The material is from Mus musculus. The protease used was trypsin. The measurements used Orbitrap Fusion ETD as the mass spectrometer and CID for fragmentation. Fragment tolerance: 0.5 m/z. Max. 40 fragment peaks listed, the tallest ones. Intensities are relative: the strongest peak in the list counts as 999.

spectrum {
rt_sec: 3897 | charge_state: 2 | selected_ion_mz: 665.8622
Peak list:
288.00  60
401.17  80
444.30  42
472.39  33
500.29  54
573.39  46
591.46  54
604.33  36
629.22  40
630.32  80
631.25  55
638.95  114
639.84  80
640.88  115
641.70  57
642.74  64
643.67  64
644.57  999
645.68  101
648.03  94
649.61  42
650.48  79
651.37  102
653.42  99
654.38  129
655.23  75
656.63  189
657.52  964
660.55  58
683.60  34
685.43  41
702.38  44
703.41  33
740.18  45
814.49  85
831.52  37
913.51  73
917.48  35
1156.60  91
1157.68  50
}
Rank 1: (carb)-LMLVEEELRR
Assignment confidence: 85%
PTMs: carbamylation on the N-terminus; Intensity explained: 20%; Bonds covered: 7 of 9; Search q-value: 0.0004; Source protein: Ras/Rap GTPase-activating protein SynGAP (Syngap1, F6SEU4); Residues: 1263-1272; Taxon: Mus musculus; Order taken from the database: L1-M2, L8-R9
Peak labels: 444.30 y3 +LRR, 573.39 y4 +E, 702.38 y5 +E, 831.52 y6 +E, 288.00 b2 +(carb)-LM, 401.17 b3 +L, 500.29 b4 +V, 629.22 b5 +E, 1156.60 b9, 685.43 y5-NH3, 814.49 y6-NH3, 913.51 y7-NH3, 472.39 a4, 656.63 precursor-H2O²⁺